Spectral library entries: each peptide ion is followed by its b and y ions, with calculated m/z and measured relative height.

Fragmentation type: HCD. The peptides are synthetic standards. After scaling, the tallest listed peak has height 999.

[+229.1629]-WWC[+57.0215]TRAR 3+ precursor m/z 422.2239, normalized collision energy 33
175.119 999 y1
201.632 64 y3++
246.156 525 y2
252.156 307 y4++
332.171 128 y5++
402.257 38 y3
416.250 909 b1
425.211 960 y6++
503.305 102 y4
510.258 461 b5++
602.329 500 b2
663.336 90 y5
762.359 102 b3
849.415 115 y6
863.407 51 b4

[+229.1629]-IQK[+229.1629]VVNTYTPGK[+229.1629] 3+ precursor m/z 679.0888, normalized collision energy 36
265.679 130 y3++
316.202 20 y4++
343.254 120 b1
376.276 120 y1
414.789 200 b3++
433.297 120 y2
464.323 330 b4++
471.313 70 b2
513.857 300 b5++
530.350 999 y3
570.879 370 b6++
621.403 360 b7++
631.398 310 y4
702.934 250 b8++
753.458 270 b9++
782.977 40 y10++
794.461 140 y5
828.571 50 b3
830.495 10 b11++
847.006 100 y11++
895.509 100 y6
927.639 60 b4
1009.552 160 y7
1026.708 40 b5
1108.620 70 y8
1140.750 40 b6
1207.688 30 y9
1241.798 30 b7
1404.861 30 b8
1505.909 40 b9

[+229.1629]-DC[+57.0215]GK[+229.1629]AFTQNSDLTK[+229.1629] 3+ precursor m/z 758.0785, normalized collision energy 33
345.197 420 b1
376.276 549 y1
460.257 230 b4++
477.323 529 y2
495.776 350 b5++
505.228 100 b2
517.788 10 y7++
562.249 30 b3
569.310 549 b6++
590.407 849 y3
619.834 460 b7++
683.863 579 b8++
705.434 300 y4
740.885 619 b9++
784.401 210 b10++
792.466 330 y5
841.914 999 b11++
855.993 20 y11++
884.504 90 y12++
898.456 180 b12++
906.509 260 y6
919.507 40 b4
948.980 90 b13++
964.519 220 y13++
990.544 40 b5
1034.568 80 y7
1135.616 90 y8
1137.613 60 b6
1238.660 20 b7
1282.684 40 y9
1353.721 40 y10
1366.719 10 b8